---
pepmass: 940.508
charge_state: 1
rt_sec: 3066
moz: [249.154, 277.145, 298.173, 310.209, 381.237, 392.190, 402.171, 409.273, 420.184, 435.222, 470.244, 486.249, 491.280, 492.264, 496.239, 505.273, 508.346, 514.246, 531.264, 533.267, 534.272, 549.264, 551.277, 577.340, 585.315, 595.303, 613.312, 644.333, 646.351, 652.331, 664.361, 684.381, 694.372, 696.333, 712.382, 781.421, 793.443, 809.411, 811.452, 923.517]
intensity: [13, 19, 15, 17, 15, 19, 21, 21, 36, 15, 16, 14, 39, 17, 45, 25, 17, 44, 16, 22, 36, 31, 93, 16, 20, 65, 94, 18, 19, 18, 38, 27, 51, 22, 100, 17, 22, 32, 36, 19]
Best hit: YIITGGGFL
Conf.: secure, 99%
Close rivals: none found
PTMs: none; Molecular formula: C46H69N9O12; Bonds covered: 4 of 8; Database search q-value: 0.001; Species: Homo sapiens; Measured neutral mass: 939.501 Da
Fragment ions:
ion	m/z
y6+	551.28
y7+	664.36
b4+	491.28
b8+	809.41
y6-H2O+	533.27
y7-H2O+	646.35
b7-H2O+	644.33
a2+	249.15
a8+	781.42

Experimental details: Organism(s): Homo sapiens. The sample: material: pleural effusion cells; clinical group: epithelioid malignant pleural mesothelioma; extract: HLA class I peptides (W6/32 immunoprecipitation). Protease treatment was omitted before the peptides were measured. The mass spectrometer was Bruker Daltonics timsTOF series.